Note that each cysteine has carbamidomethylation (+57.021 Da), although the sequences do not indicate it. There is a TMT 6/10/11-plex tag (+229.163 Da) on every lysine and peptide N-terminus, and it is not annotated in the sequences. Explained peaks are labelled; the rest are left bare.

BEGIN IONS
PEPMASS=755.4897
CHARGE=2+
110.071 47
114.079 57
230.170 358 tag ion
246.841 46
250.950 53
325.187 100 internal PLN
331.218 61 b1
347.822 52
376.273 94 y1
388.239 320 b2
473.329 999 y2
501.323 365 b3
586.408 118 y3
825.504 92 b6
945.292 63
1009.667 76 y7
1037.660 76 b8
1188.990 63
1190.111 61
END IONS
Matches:
#1 TGIPLNVLPK, 0.99
Mods: only the fixed ones | Elemental formula: C65[13C]8H126N14[15N]2O17 | Calculated mass: 1508.9696 Da | Precursor mass error: -3.1 ppm | Backbone bonds with an ion: 7 of 9 | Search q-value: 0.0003 | Source protein: Protein LTV1 homolog (LTV1, Q96GA3) | Position in protein: 382-391 | Protein's organism: Homo sapiens | Order not fixed by the main ion series: P4-N6

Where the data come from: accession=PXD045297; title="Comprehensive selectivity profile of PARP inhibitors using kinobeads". Sample: Homo sapiens. The peptides result from digestion with trypsin.